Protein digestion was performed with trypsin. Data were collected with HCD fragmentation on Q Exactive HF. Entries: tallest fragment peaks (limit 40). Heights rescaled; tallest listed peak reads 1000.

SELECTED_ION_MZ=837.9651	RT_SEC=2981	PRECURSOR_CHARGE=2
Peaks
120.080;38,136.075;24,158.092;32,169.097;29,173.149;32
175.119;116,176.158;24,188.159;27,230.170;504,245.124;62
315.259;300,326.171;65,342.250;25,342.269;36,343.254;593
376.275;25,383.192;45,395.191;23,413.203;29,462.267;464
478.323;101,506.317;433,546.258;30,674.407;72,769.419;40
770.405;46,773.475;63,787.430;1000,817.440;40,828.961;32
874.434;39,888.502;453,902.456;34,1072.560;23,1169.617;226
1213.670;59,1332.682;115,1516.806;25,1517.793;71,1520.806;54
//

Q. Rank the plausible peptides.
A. [+229.1629]-IYPAVDPLDSISR (99%)

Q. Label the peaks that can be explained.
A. 136.075 is Imm-Y, 158.092 is y1-NH3, 169.097 is internal PA, 175.119 is y1, 230.170 is intact tag, 245.124 is y2-NH3, 315.259 is a1, 326.171 is internal DPL, 343.254 is b1, 383.192 is internal PAVD, 413.203 is internal PLDS, 462.267 is y4, 478.323 is a2, 506.317 is b2, 674.407 is b4, 769.419 is y7-H2O, 770.405 is y7-NH3, 773.475 is b5, 787.430 is y7, 828.961 is prec-H2O++, 888.502 is b6, 902.456 is y8, 1072.560 is y10, 1169.617 is y11, 1213.670 is b9, 1332.682 is y12